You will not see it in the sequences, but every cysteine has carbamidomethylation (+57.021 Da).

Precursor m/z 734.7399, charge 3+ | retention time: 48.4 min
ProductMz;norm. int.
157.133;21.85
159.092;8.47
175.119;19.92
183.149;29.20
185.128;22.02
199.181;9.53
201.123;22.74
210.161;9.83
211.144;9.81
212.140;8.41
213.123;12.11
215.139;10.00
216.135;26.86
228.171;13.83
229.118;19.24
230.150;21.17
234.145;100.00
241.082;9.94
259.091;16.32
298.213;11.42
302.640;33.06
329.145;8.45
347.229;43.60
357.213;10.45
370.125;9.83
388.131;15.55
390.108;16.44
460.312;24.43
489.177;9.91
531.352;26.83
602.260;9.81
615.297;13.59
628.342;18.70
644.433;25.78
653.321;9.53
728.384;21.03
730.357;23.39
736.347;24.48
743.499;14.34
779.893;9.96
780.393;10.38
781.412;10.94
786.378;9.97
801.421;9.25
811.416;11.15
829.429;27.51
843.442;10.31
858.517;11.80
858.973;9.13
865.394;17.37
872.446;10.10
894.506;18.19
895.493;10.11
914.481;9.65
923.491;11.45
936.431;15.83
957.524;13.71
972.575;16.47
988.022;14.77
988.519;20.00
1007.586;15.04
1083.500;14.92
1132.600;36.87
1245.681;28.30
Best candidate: KVEEELTKICNDVLALLSK
Confidence: 99%
Molecular formula: C96H168N24O32S; Calculated mass: 2201.1977 Da; Precursor mass error: +0.1 ppm; Intensity explained: 69%; Bonds covered: 15 of 18; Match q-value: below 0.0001; Precursor neutral mass: 2201.198 Da; Order not shown by the fragments: K1-V2, N11-D12, S18-K19
Assigned peaks: int(LA-CO) = 157.13, int(LA) = 185.13, int(LS) = 201.12, b_2-H2O = 210.16, b_2-NH3 = 211.14, int(TK-H2O) = 212.14, int(LT) = 215.14, y_2-H2O = 216.14, b_2 = 228.17, int(VE) = 229.12, int(TK) = 230.15, y_2 = 234.15, int(EE-H2O) = 241.08, int(EE) = 259.09, int(LAL) = 298.21, int(NDV) = 329.15, y_3 = 347.23, b_3 = 357.21, int(EEE-H2O) = 370.13, int(EEE) = 388.13, int(CND) = 390.11, y_4 = 460.31, int(CNDV) = 489.18, y_5 = 531.35, b_5 = 615.30, y_6 = 644.43, b_6 = 728.38, b_12²⁺ = 730.36, y_7 = 743.50, b_13²⁺ = 779.89, b_13²⁺ iso1 = 780.39, b_7-H2O = 811.42, b_7 = 829.43, y_15²⁺ = 858.97, b_8 = 957.52, y_9 = 972.58, y_17²⁺ = 988.02, y_17²⁺ iso1 = 988.52, y_10 = 1132.60, y_11 = 1245.68

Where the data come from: The material is from Echinococcus multilocularis. Sample details: material: metacestode vesicle tissue; method: nanoLC C18, Q Exactive, data-dependent label-free. Digestion protease: trypsin. Peptides were fragmented with HCD.